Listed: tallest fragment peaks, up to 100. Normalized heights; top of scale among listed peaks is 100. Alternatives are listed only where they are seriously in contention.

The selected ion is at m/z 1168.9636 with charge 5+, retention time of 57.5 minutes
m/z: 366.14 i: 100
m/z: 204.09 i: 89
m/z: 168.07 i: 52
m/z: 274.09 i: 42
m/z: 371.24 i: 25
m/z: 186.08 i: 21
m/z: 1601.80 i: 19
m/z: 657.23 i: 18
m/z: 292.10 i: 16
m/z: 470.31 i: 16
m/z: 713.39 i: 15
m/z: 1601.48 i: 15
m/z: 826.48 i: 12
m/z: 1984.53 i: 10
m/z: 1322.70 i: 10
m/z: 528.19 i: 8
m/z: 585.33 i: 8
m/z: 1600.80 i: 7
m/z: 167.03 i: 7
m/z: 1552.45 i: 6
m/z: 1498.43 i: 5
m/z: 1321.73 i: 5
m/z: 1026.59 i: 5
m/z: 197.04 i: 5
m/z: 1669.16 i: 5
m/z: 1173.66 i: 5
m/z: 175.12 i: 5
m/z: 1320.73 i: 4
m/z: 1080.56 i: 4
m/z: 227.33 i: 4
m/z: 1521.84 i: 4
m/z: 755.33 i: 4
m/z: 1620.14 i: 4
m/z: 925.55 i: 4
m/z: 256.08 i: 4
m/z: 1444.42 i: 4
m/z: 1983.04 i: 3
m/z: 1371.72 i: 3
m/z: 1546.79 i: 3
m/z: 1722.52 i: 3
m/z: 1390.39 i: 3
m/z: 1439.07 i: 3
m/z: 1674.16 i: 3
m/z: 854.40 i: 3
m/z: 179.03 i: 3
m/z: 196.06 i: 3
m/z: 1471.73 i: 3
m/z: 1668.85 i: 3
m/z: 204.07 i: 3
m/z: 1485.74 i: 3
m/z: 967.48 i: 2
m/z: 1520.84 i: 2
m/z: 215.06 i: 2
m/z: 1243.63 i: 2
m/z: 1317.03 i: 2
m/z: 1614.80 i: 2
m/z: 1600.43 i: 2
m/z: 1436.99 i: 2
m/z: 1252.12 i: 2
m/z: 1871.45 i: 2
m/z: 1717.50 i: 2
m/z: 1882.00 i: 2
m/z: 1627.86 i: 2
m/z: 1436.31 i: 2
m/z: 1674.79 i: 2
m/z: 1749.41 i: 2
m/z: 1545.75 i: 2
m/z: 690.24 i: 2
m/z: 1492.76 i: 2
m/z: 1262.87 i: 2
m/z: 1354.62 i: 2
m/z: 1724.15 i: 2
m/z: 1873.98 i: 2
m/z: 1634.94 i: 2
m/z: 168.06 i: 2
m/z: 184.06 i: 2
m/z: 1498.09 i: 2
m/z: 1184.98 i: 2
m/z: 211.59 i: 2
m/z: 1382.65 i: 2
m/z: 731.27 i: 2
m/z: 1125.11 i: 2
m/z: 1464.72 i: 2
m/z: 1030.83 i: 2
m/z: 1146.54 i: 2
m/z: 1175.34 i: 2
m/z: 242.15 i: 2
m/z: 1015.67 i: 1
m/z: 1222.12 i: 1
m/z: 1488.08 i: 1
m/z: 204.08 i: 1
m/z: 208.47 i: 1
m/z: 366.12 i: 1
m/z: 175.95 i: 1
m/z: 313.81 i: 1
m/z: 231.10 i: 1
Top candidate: TEVSSNHVLIYLDKVSNQTLSLFFTVLQDVPVR plus an N-glycan near 2077 Da; its composition is open, taking the precursor as the M+2 isotope peak
Confidence: 90%
Measured neutral mass: 5839.782 Da
Peak labels:
| m/z | ion |
|---|---|
| 175.12 | y1 |
| 371.24 | y3 |
| 470.31 | y4 |
| 585.33 | y5 |
| 713.39 | y6 |
| 826.48 | y7 |
| 925.55 | y8 |
| 1026.59 | y9 |
| 1173.66 | y10 |
| 1320.73 | y11 |
| 1520.84 | y13 |
| 231.10 | b2 |
| 755.33 | b7 |
| 854.40 | b8 |
| 967.48 | b9 |
| 1080.56 | b10 |
| 1243.63 | b11 |
| 1471.73 | b13 |
| 168.07 | HexNAc-2H2O |
| 186.08 | HexNAc-H2O |
| 204.09 | HexNAc |
| 366.14 | HexHexNAc |
| 528.19 | Hex2HexNAc |
| 1498.09 | Y4³⁺ |
| 1983.04 | Y1²⁺ |
| 242.15 | int(LQ) |
| 1321.73 | y11 M+1 |
| 1498.43 | Y4³⁺ M+1 |
| 1521.84 | y13 M+1 |

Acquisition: Sample details: material: plasma. Proteolytic enzyme: trypsin. Ions fragmented via HCD.